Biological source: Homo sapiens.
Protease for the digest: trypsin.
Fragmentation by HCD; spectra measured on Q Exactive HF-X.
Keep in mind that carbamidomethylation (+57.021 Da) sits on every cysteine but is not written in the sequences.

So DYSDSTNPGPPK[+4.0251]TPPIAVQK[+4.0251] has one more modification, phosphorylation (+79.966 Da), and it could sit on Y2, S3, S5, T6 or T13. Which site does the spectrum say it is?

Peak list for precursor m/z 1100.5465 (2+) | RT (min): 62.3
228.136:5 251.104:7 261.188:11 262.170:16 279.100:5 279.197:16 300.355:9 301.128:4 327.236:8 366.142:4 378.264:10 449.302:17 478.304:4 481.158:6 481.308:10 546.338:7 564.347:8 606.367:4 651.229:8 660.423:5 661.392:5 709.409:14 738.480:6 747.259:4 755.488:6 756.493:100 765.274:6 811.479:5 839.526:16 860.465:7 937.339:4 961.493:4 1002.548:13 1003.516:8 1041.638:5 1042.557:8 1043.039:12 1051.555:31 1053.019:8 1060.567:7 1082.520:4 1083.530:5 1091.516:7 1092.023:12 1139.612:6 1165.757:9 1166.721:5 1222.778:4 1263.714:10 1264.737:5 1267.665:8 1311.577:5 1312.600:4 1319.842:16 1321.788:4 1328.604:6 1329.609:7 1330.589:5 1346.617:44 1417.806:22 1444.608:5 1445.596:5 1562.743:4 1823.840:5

The site turns out to be T13: DYSDSTNPGPPK[+4.0251]T[+79.9663]PPIAVQK[+4.0251]. y13++ at 709.409, y11 at 1263.714 and y13 at 1417.806 will fit T13 but will not fit T6. Ion(s) y13++ at 709.409, y11 at 1263.714 and y13 at 1417.806: match for T13, no match for S5. A modification at T13 accounts for y13++ at 709.409, y11 at 1263.714 and y13 at 1417.806, whereas one at S3 does not.

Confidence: 0.99
Annotated peaks:
279.197	y2
378.264	y3
449.302	y4
756.493	y7
1263.714	y11
1417.806	y13
709.409	y13++
860.465	y16++
961.493	y18++
1043.039	y19++
279.100	b2
481.158	b4
937.339	b9
1444.608	b13
261.188	y2-H2O
262.170	y2-NH3
839.526	y8-H3PO4
1165.757	y11-H3PO4
1222.778	y12-H3PO4
1319.842	y13-H3PO4
660.423	y13-H3PO4++
811.479	y16-H3PO4++
651.229	b6-H2O
765.274	b7-H2O
1346.617	b13-H3PO4
251.104	a2
1051.555	p-H3PO4++
1091.516	p-H2O++
1092.023	p-NH3++
228.136	VQ internal
327.236	PPK[+4.0251] internal
478.304	PPIAV internal
481.308	PGPPK[+4.0251] internal